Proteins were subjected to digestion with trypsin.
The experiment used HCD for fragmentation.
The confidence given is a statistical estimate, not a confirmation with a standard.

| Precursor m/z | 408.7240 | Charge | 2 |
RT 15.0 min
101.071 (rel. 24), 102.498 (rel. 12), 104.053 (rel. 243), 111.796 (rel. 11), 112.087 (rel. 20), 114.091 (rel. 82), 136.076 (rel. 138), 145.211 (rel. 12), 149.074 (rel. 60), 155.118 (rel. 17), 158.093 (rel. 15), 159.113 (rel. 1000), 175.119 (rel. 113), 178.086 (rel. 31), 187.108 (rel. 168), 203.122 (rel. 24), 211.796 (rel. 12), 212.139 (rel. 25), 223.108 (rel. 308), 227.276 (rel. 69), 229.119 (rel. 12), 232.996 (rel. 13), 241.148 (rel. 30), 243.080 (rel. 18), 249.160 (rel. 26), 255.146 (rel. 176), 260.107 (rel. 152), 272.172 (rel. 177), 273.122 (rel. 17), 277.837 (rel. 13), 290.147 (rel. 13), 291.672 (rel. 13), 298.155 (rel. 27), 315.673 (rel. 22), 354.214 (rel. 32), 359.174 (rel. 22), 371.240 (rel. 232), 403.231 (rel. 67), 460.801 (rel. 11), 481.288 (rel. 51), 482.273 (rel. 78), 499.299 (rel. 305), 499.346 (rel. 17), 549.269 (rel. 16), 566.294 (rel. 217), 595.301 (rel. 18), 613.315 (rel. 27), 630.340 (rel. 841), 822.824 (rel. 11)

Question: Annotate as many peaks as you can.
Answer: 175.119 = y1, 272.172 = y2, 371.240 = y3, 499.299 = y4, 630.340 = y5, 315.673 = y5++, 187.108 = b2, 158.093 = y1-NH3, 255.146 = y2-NH3, 354.214 = y3-NH3, 481.288 = y4-H2O, 482.273 = y4-NH3, 613.315 = y5-NH3, 159.113 = a2, 260.107 = int. MQ, 359.174 = int. VMQ, 101.071 = Q immonium, 104.053 = M immonium, 112.087 = R-NH3 immonium

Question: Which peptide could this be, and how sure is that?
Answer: SVMQVPR
P(correct): 0.99

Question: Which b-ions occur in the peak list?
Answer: b2.

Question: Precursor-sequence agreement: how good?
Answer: Referenced to the computed m/z of 408.7235, the error is +1.3 ppm.

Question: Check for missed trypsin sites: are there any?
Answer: No missed cleavages.